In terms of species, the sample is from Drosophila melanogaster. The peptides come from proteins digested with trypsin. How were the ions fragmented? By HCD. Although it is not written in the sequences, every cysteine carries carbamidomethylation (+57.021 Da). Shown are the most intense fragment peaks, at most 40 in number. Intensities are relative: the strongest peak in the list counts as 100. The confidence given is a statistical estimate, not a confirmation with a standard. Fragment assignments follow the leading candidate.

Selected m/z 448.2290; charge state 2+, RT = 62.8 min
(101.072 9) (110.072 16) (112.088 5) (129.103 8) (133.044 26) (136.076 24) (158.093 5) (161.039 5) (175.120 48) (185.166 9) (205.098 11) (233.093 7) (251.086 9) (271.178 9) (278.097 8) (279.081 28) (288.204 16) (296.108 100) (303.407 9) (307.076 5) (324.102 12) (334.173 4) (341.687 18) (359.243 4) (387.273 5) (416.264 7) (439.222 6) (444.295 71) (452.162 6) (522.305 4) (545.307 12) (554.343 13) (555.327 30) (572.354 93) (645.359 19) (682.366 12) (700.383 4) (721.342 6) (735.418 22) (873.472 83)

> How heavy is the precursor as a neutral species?
894.443 Da. Working: subtract the proton mass 1.00728 from the m/z, then multiply by 2.

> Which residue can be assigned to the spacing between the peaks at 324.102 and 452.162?
Between the peaks lies a gap of 128.060, matching glutamine (Q), for which the residue mass is 128.059.

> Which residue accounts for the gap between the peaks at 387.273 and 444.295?
A difference of 57.022 is observed; it matches glycine (G), residue mass 57.021.

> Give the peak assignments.
175.12 [y1]; 288.20 [y2]; 387.27 [y3]; 444.30 [y4]; 572.35 [y5]; 735.42 [y6]; 324.10 [b2]; 452.16 [b3]; 721.34 [b6]; 158.09 [y1-NH3]; 271.18 [y2-NH3]; 555.33 [y5-NH3]; 133.04 [a1]; 296.11 [a2]; 439.22 [parent-H2O(2+)]; 101.07 [Q immonium]; 112.09 [R-NH3 immonium]; 136.08 [Y immonium]

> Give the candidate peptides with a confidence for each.
CYQGVLR 99%

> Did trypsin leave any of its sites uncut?
None present.

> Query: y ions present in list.
y1, y2, y3, y4, y5 and y6.

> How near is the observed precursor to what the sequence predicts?
Expected m/z 448.2264; deviation +5.9 ppm.

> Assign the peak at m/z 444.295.
It is y4 at m/z 444.295: the last 4 residues (GVLR), charge 1+.